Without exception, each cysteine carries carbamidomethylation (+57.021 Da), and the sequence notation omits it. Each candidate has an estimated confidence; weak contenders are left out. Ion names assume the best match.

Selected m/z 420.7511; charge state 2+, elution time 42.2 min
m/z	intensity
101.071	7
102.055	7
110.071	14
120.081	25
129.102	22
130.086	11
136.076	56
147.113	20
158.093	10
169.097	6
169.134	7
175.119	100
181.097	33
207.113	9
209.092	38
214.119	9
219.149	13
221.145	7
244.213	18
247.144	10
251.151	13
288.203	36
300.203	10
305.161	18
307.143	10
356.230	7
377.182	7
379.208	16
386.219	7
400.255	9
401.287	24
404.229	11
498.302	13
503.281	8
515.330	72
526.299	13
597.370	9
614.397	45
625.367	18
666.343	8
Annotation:
m/z 175.119: y1 +R
m/z 288.203: y2 +I
m/z 401.287: y3 +I
m/z 515.330: y4 +N
m/z 614.397: y5 +V
m/z 356.230: y6^2 +P
m/z 158.093: y1-NH3
m/z 498.302: y4-NH3
m/z 597.370: y5-NH3
m/z 209.092: b2-H2O
m/z 102.055: a1
m/z 214.119: internal-VN
Leading candidate: EPVNIIR, 99%
Modified residues: none | Elemental formula: C37H65N11O11 | Share of listed intensity explained: 47% | Cleavages seen: 6 of 6 | Protein: Purine nucleoside phosphorylase, putative (EHI_200080, C4M7M1) | Organism: Entamoeba histolytica | Measured neutral mass: 839.488 Da | Residues whose order the peaks leave open: none

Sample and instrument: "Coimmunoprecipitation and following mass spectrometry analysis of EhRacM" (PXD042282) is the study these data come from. The sample analysed here came from Entamoeba histolytica HM-1:IMSS. Recorded for this sample: strain: HM-1:IMSS; material: trophozoites; genotype: HA-EhRacM overexpression; treatment: DSP crosslinking; medium: BIS medium; extract: anti-HA co-immunoprecipitation eluate. Protein cleavage by trypsin. Mass spectrometer used: Orbitrap Fusion Lumos.